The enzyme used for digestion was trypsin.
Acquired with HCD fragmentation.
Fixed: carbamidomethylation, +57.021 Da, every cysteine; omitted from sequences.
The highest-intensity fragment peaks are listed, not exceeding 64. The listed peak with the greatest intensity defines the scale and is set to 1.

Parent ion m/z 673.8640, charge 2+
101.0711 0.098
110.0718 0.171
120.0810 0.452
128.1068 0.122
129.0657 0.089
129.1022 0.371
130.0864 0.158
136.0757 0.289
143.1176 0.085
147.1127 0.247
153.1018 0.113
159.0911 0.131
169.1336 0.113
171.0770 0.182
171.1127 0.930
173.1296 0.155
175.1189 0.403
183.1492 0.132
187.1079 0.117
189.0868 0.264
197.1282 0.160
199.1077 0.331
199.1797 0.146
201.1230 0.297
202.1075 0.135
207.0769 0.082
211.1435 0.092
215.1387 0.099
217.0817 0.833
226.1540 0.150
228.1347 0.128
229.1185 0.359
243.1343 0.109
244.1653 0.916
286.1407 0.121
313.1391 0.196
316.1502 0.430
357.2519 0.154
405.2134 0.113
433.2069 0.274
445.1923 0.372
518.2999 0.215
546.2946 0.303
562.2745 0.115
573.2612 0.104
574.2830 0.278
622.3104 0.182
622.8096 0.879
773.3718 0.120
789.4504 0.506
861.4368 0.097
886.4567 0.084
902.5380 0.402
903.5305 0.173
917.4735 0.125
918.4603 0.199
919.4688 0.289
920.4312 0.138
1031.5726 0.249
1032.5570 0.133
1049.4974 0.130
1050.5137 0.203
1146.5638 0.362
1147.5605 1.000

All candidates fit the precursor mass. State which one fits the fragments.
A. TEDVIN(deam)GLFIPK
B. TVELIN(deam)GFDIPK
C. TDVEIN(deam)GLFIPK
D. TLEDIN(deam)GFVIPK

Choice C (TDVEIN(deam)GLFIPK). b and y ion matches: 6 for A, 4 for B, 9 for C and 4 for D.

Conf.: 90%
Fragment matches: 120.0810 (imm(F)), 129.1022 (y1-H2O), 130.0864 (y1-NH3), 147.1127 (y1), 189.0868 (a2), 217.0817 (b2), 226.1540 (y2-H2O), 244.1653 (y2), 286.1407 (internal-IN(deam)G), 316.1502 (b3), 357.2519 (y3), 433.2069 (internal-N(deam)GLF), 445.1923 (b4), 789.4504 (y7), 902.5380 (y8), 1031.5726 (y9)